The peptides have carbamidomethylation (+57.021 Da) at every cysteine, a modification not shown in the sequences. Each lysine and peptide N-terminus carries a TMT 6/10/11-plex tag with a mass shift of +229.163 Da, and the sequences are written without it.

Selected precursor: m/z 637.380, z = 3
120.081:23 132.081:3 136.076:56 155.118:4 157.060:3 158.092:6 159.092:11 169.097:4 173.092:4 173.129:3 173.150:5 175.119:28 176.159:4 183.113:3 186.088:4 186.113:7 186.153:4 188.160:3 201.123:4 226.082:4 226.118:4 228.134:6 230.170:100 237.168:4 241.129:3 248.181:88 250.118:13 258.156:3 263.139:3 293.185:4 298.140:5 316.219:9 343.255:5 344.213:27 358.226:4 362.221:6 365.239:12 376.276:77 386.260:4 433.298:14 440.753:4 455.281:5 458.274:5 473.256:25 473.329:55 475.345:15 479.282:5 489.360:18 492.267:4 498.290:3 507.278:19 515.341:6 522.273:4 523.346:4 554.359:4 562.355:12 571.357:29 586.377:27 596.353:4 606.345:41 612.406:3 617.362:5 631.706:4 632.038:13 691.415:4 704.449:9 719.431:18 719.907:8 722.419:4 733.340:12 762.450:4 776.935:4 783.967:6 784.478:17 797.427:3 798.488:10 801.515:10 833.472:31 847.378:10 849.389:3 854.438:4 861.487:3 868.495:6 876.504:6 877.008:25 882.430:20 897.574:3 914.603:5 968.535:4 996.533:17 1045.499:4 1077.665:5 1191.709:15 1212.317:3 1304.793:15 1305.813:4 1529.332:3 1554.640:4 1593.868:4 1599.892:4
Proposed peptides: {"NYVLNYLATRPK": "99%"}
Calculated mass: 1909.1191 Da
Bond coverage: 9 of 11
Measured neutral mass: 1909.118 Da
Order not shown by the fragments: A8-R10
Peak identities: 376.28 = y1 | 473.33 = y2 | 237.17 = y2++ | 801.52 = y5 | 914.60 = y6 | 1077.67 = y7 | 1191.71 = y8 | 596.35 = y8++ | 1304.79 = y9 | 783.97 = y11++ | 344.21 = b1 | 507.28 = b2 | 606.35 = b3 | 719.43 = b4 | 833.47 = b5 | 996.53 = b6 | 612.41 = y3-NH3 | 897.57 = y6-NH3 | 316.22 = a1 | 479.28 = a2 | 968.54 = a6 | 631.71 = p-NH3+++ | 136.08 = Y immonium | 230.17 = whole tag

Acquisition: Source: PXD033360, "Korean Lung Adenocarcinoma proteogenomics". The sample is from Homo sapiens. Experimental condition: material: lung tissue; clinical group: never-smoker lung adenocarcinoma without EGFR or ALK alteration; extract: tryptic peptides, high-pH reversed-phase fraction, global proteome; fraction: 6. Enzyme: trypsin. Tandem mass spectra were obtained on Q Exactive by means of HCD fragmentation.